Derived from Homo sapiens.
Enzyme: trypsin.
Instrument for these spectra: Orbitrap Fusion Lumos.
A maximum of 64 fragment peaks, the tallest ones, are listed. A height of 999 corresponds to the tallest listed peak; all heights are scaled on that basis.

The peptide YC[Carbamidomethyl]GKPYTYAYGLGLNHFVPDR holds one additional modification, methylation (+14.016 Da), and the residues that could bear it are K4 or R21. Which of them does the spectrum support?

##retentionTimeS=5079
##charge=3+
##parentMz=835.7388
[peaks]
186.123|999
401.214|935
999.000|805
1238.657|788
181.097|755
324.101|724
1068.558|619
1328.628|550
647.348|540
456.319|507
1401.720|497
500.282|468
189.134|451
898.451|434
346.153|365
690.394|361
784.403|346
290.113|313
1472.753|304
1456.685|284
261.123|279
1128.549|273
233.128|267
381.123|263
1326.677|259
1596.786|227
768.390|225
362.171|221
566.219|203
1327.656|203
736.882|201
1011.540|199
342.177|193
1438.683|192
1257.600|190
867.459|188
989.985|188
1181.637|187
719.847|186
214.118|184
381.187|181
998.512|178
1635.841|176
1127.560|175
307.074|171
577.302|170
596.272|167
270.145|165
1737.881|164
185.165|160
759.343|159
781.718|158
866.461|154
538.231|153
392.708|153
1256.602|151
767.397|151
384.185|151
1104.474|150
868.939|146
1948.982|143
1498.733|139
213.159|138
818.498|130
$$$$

R21 carries the modification: YC[Carbamidomethyl]GKPYTYAYGLGLNHFVPDR[Methyl]. Judged by y_3 at 401.214, y_17^2 at 999.000 and y_11 at 1238.657, the fit is to R21 and not to K4.

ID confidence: 0.90
Assigned peaks:
- int. GK, 186.123
- y_1, 189.134
- int. PY-CO, 233.128
- int. PY, 261.123
- b_2, 324.101
- int. C[Carbamidomethyl]GK, 346.153
- int. PYT, 362.171
- b_3, 381.123
- y_3-NH3, 384.185
- y_6^2, 392.708
- y_3, 401.214
- y_4, 500.282
- int. PYTYA, 596.272
- y_5, 647.348
- y_13^2, 736.882
- y_6, 784.403
- y_15^2, 868.939
- y_7, 898.451
- y_17-H2O^2, 989.985
- y_17^2, 999.000
- y_8, 1011.540
- y_9, 1068.558
- b_9, 1104.474
- y_10, 1181.637
- y_11, 1238.657
- y_12, 1401.720
- y_13, 1472.753
- y_14, 1635.841